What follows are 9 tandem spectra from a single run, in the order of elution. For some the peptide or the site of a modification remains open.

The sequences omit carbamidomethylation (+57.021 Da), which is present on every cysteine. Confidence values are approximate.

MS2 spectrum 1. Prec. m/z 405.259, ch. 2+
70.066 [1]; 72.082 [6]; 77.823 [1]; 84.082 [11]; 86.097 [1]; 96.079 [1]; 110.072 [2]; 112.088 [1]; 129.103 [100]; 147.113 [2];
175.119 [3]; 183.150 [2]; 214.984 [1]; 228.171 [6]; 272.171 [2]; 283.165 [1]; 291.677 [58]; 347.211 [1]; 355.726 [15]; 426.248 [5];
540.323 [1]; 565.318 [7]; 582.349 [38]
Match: VKPGRPR
How sure: 55%
Close rivals: none of these, probability 45%
Neutral mass: 808.503 Da
Annotated peaks:
m/z 291.68: y5(2+)
m/z 582.35: y5
m/z 355.73: y6(2+)
m/z 84.08: imm(K-NH3)
m/z 565.32: y5-NH3
m/z 72.08: imm(V)
m/z 228.17: b2
m/z 175.12: y1
m/z 272.17: y2
m/z 70.07: imm(P)
m/z 283.17: y5-NH3(2+)
m/z 347.21: y6-NH3(2+)
m/z 112.09: imm(R-NH3)

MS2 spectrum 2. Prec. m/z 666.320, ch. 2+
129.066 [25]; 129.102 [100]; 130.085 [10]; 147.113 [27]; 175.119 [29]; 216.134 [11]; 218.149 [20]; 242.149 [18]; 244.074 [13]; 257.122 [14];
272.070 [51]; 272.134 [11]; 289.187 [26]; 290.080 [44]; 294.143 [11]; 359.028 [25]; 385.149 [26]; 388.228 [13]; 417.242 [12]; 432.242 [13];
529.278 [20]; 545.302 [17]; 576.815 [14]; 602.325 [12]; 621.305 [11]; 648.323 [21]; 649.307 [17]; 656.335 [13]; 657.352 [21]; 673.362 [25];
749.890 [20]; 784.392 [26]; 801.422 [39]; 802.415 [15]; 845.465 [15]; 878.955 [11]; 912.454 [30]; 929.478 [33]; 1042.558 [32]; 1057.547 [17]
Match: unassigned
Neutral mass: 1330.625 Da

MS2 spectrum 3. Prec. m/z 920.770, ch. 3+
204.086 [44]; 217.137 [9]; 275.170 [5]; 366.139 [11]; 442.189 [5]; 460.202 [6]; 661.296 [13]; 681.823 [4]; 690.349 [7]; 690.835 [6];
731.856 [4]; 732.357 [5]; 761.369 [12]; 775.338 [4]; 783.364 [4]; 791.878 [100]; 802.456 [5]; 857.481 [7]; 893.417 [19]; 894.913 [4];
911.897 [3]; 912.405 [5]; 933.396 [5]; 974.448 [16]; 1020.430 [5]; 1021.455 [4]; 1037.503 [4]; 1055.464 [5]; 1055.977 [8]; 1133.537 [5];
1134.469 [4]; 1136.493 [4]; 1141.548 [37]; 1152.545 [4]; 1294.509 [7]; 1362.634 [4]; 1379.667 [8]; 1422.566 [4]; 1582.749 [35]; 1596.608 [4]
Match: unassigned
Neutral mass: 2759.288 Da

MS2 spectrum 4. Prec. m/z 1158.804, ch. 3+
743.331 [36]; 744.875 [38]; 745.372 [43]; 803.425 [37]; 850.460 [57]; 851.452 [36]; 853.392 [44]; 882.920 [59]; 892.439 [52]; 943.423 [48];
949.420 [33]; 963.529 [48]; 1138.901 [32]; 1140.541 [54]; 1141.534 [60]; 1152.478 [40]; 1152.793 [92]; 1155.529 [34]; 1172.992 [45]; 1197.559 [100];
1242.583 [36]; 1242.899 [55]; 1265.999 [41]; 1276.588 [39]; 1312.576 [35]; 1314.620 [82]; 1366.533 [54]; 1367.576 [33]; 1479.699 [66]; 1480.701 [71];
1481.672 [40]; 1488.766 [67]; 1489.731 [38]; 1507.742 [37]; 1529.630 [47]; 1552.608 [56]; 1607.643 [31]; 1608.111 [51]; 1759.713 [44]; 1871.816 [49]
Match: no confident match
Neutral mass: 3473.390 Da

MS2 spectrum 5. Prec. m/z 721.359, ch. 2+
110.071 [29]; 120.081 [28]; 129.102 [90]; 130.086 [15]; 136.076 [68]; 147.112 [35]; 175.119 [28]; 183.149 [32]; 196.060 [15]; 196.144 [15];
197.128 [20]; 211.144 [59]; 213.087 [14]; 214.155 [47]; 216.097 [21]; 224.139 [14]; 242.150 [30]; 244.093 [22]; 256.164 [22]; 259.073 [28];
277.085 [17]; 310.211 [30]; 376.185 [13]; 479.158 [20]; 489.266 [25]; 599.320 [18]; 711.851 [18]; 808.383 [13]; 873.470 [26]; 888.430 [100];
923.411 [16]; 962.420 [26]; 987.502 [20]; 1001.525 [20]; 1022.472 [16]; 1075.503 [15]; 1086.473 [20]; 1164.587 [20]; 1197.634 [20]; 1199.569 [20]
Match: no confident match
Neutral mass: 1440.703 Da

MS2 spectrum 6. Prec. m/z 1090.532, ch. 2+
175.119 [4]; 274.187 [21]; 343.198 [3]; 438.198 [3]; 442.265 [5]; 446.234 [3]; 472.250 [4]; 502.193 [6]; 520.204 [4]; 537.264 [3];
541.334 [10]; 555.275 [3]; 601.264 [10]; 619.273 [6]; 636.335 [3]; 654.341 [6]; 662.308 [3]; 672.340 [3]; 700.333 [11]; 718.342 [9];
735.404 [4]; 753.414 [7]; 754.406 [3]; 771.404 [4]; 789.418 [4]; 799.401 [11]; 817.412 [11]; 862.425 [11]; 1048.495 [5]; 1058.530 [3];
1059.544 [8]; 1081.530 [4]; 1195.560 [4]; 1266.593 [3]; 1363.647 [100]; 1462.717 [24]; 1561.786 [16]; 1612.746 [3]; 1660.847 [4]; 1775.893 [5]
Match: GPEWKWGKQDGGEGHVGTVR
How sure: 40%
Close rivals: DSLNM[+15.9949]LMSTLNATTPHYVR, probability 5%; none of these, probability 55%
More than one sequence is compatible with the scan.
Neutral mass: 2179.049 Da
Annotated peaks, taking the likeliest candidate:
m/z 274.19: y2
m/z 175.12: y1
m/z 1081.53: prec-H2O(2+)
m/z 1195.56: b10-NH3

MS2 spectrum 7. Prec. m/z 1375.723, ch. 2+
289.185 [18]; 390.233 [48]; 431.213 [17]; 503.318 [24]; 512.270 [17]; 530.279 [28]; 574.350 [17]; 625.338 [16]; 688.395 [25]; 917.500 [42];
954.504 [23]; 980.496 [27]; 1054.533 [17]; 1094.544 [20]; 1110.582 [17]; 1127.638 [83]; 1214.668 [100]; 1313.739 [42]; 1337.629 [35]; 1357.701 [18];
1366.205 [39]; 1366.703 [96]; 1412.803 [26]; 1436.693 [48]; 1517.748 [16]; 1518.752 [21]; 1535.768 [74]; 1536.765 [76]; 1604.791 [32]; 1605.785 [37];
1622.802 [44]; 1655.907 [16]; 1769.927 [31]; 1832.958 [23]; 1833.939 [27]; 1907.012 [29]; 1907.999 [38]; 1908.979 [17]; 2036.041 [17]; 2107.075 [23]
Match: unassigned
Neutral mass: 2749.431 Da

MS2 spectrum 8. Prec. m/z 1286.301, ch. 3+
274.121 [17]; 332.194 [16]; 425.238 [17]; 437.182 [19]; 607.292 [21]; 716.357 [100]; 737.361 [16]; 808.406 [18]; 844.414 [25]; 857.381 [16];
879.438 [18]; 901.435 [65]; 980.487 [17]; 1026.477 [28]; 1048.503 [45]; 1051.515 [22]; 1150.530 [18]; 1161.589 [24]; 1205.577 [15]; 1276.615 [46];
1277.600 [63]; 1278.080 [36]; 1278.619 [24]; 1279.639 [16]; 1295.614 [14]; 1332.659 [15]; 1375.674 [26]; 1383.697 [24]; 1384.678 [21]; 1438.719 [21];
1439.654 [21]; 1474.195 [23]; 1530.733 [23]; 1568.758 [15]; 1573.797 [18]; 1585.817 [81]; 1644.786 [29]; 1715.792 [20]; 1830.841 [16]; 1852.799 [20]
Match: no confident match
Neutral mass: 3855.881 Da

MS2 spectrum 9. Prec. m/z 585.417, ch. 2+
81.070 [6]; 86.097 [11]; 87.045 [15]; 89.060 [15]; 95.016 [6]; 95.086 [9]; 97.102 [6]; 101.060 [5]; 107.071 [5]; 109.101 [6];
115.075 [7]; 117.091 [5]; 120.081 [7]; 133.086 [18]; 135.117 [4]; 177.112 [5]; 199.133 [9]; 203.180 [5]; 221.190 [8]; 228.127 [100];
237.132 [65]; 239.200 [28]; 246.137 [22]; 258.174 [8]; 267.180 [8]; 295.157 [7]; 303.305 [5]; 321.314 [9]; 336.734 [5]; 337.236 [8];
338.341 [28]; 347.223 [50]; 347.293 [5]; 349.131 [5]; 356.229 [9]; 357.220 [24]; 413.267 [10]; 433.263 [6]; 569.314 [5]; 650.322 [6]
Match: no reliable match
Neutral mass: 1168.819 Da

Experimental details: Species sampled: Nasonia vitripennis. The protease used was trypsin. Spectra were acquired on Q Exactive HF.